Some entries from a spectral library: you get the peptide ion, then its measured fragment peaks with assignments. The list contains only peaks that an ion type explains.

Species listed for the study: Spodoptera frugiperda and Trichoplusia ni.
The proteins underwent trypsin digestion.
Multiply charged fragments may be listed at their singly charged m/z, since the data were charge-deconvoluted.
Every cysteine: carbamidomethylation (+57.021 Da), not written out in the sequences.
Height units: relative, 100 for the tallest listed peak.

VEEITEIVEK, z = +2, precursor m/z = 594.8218
[129.103, 2.1] y1-H2O
[130.087, 2.2] y1-NH3
[147.113, 8.8] y1
[197.128, 6.4] internal-IT-H2O
[201.124, 78.7] a2
[213.087, 1.6] internal-TE-H2O
[213.162, 2.3] internal-IV
[215.139, 6.0] internal-IT
[229.118, 68.8] b2
[231.097, 13.5] internal-TE
[241.085, 2.3] internal-EE-H2O
[243.135, 2.8] internal-EI
[258.146, 7.8] y2-H2O
[259.092, 10.6] internal-EE
[276.155, 13.6] y2
[326.172, 7.2] internal-EIT-H2O
[344.182, 13.7] internal-EIT
[358.162, 29.2] b3
[375.225, 21.9] y3
[443.252, 8.8] internal-TEIV
[457.268, 2.1] internal-ITEI
[473.226, 14.0] internal-EEIT
[488.312, 16.7] y4
[572.298, 3.5] b5
[586.308, 9.6] p-NH3++
[617.351, 18.9] y5
[718.399, 71.1] y6
[814.425, 2.6] b7
[831.486, 44.4] y7
[942.520, 8.8] y8-H2O
[943.510, 2.4] y8-NH3
[960.525, 100.0] y8
[1071.554, 5.6] y9-H2O
[1089.575, 41.2] y9
Certainty: very strong, 99%

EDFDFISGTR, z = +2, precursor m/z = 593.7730
[120.081, 51.7] immonium F
[175.119, 8.7] y1
[217.080, 8.5] a2
[227.066, 11.0] b2-H2O
[245.077, 22.0] b2
[333.187, 21.4] y3
[374.133, 12.7] b3-H2O
[378.130, 4.5] internal-DFD
[403.195, 4.2] y4-NH3
[420.221, 100.0] y4
[489.163, 35.1] b4-H2O
[533.305, 72.4] y5
[654.244, 3.4] b5
[680.373, 53.1] y6
[777.397, 5.5] y7-H2O
[795.399, 78.9] y7
[942.470, 43.0] y8
[1057.501, 5.0] y9
Certainty: very strong, 99%

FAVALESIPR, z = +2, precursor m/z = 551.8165
[112.087, 1.6] immonium R-NH3
[120.081, 100.0] immonium F
[143.118, 13.0] internal-AV-CO
[157.133, 5.6] internal-AL-CO
[158.092, 2.8] y1-NH3
[171.113, 13.1] internal-AV
[173.129, 45.0] internal-SI-CO
[175.119, 11.7] y1
[183.113, 1.3] internal-SI-H2O
[183.149, 4.9] internal-IP-CO
[185.128, 6.3] internal-AL
[191.118, 54.0] a2
[201.123, 6.8] internal-SI
[211.144, 1.7] internal-IP
[215.139, 3.2] internal-LE-CO
[219.113, 78.4] b2
[242.150, 6.1] internal-AVA
[243.133, 4.0] internal-LE
[255.145, 26.7] y2-NH3
[272.172, 21.5] y2
[312.154, 2.8] internal-LES-H2O
[314.168, 2.5] internal-ALE
[318.181, 19.4] b3
[330.167, 2.4] internal-LES
[385.255, 5.1] y3
[389.218, 4.3] b4
[401.204, 2.7] internal-ALES
[472.288, 38.8] y4
[583.318, 5.0] y5-H2O
[601.330, 37.5] y5
[714.414, 45.0] y6
[767.437, 2.0] y7-H2O
[785.451, 72.1] y7
[884.519, 36.4] y8
[955.555, 10.1] y9
Certainty: very strong, 99%

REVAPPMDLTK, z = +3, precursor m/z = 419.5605
[129.102, 14.5] y1-H2O
[130.086, 3.9] y1-NH3
[147.113, 3.7] y1
[187.144, 33.0] internal-LT-CO
[215.141, 7.2] internal-LT
[248.162, 5.9] y2
[344.128, 17.8] internal-PMD
[357.225, 14.3] a3
[385.222, 33.7] b3
[401.217, 6.5] y7++
[428.263, 27.6] a4
[441.179, 5.1] internal-PPMD
[456.256, 100.0] b4
[476.271, 4.3] y4
[607.315, 4.2] y5
[704.365, 40.9] y6
Certainty: very strong, 99%

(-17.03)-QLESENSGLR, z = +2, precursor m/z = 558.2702
[175.119, 25.5] y1
[197.129, 63.5] a2
[199.072, 28.8] internal-ES-H2O
[217.082, 8.0] internal-ES
[225.123, 34.9] b2
[345.224, 28.6] y3
[354.166, 9.2] b3
[432.255, 44.4] y4
[546.298, 91.6] y5
[657.332, 10.5] y6-H2O
[675.341, 38.7] y6
[744.360, 10.8] y7-H2O
[762.376, 100.0] y7
Certainty: very strong, 99%

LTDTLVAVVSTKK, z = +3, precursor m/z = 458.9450
[129.102, 32.7] y1-H2O
[147.113, 5.3] y1
[171.113, 5.9] internal-VA
[187.145, 33.0] a2
[189.087, 5.5] internal-ST
[197.128, 5.7] b2-H2O
[215.139, 24.8] b2
[217.082, 20.7] internal-TD
[230.150, 7.2] internal-TK
[300.120, 5.8] internal-TDT-H2O
[312.154, 21.2] b3-H2O
[318.130, 14.0] internal-TDT
[330.166, 13.8] b3
[376.257, 6.3] y3
[413.205, 13.3] b4-H2O
[431.217, 13.7] b4
[463.289, 41.7] y4
[544.293, 5.5] b5
[562.358, 52.8] y5
[580.851, 4.0] y11++
[625.349, 5.4] b6-H2O
[661.430, 43.6] y6
[696.394, 3.6] b7-H2O
[732.460, 100.0] y7
[831.533, 77.8] y8
[944.613, 16.8] y9
[1045.650, 5.0] y10
Certainty: very strong, 99%